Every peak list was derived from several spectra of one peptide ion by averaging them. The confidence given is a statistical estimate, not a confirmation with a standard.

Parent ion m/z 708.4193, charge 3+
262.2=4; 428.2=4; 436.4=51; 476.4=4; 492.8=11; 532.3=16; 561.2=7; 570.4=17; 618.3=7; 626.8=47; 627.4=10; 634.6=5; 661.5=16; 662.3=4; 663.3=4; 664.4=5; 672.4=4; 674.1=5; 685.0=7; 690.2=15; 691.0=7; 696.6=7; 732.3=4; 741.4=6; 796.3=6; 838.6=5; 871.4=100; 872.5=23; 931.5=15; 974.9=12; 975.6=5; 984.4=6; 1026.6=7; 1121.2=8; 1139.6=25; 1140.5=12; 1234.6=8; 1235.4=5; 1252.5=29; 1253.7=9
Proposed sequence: STLLNLITGLLIPIEGNVSR
Reliability: highly likely
Source protein: Uncharacterized ABC transporter ATP-binding protein C16H5.08c (SPBC16H5.08c, O42943)
Organism: Schizosaccharomyces pombe
Residues the ladder does not order: S1-L6, G9-L10, P13-I14, G16-V18
Fragment assignments: 262.2 = y_2; 436.4 = y_8 2+; 492.8 = y_9 2+; 532.3 = y_5; 561.2 = b_11-H2O 2+; 570.4 = b_11 2+; 626.8 = b_12 2+; 634.6 = y_12 2+; 661.5 = y_6; 685.0 = y_13 2+; 741.4 = y_14 2+; 796.3 = b_15 2+; 871.4 = y_8; 872.5 = y_8 iso1; 931.5 = b_18 2+; 974.9 = b_19 2+; 984.4 = y_9; 1026.6 = b_10; 1139.6 = b_11; 1140.5 = b_11 iso1; 1234.6 = b_12-H2O; 1235.4 = b_12-H2O iso1; 1252.5 = b_12; 1253.7 = b_12 iso1

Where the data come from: Source organism: Schizosaccharomyces pombe. Frag. method: CID. Fragments were measured at unit resolution, so match them within 0.5 m/z.